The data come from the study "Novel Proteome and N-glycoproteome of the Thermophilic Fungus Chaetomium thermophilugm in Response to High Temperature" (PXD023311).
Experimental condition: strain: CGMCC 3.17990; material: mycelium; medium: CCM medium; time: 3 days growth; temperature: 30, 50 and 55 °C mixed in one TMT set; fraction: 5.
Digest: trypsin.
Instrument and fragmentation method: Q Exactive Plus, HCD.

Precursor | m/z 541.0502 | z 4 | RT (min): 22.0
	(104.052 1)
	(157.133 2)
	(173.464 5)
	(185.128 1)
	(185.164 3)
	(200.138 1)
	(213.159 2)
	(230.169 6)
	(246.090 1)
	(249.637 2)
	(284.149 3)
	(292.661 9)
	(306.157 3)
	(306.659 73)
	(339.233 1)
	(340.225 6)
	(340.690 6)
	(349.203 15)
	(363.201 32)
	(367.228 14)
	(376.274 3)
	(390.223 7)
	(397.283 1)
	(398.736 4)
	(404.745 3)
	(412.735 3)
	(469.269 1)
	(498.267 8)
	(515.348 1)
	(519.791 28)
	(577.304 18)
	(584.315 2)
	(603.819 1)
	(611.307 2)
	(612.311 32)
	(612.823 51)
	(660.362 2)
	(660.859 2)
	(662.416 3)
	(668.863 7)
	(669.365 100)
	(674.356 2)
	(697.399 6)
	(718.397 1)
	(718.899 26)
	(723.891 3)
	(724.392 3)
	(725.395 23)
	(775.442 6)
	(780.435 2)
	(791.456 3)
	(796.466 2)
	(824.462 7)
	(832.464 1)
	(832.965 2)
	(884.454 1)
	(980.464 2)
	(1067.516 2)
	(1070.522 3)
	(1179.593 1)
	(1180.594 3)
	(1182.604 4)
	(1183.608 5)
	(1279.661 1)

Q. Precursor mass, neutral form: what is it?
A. From (m/z − 1.00728) × 4 we get 2160.172 Da.

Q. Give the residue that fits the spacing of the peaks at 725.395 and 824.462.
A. The two peaks differ by 99.067; this matches valine (V), residue mass 99.068.

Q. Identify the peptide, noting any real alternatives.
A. (+229.16)-HMNLVLADTEEFRK(+229.16)
Match confidence: confident, 99%

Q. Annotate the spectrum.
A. 669.365 y9^2+; 306.659 b3^2+; 363.201 b4^2+; 612.311 b3; 519.791 y6^2+; 718.899 y10^2+; 725.395 b4; 577.304 y7^2+; 367.228 b1; 498.267 b2; 824.462 b5; 697.399 a4; 775.442 y11^2+; 230.169 intact tag; 340.225 y3^2+; 185.164 internal-LV-CO; 376.274 y1; 662.416 y3-NH3; 412.735 b5^2+; 404.745 y4^2+; 791.456 y4-NH3; 584.315 a3; 213.159 internal-LV; 660.859 y9-H2O^2+ isotope; 832.965 y12^2+ isotope; 157.133 internal-LA-CO; 249.637 b2^2+; 660.362 y9-H2O^2+; 796.466 a5; 185.128 internal-LA; 515.348 y2-NH3; 246.090 internal-MN; 104.052 imm M; 339.233 a1; 832.464 y12^2+; 884.454 b13-H2O^2+; 397.283 internal-LVLA

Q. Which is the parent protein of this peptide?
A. Sm protein B (CTHT_0072980, G0SHQ3, Chaetomium thermophilum), residues 39 to 52.

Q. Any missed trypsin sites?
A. Yes, 1: after R13.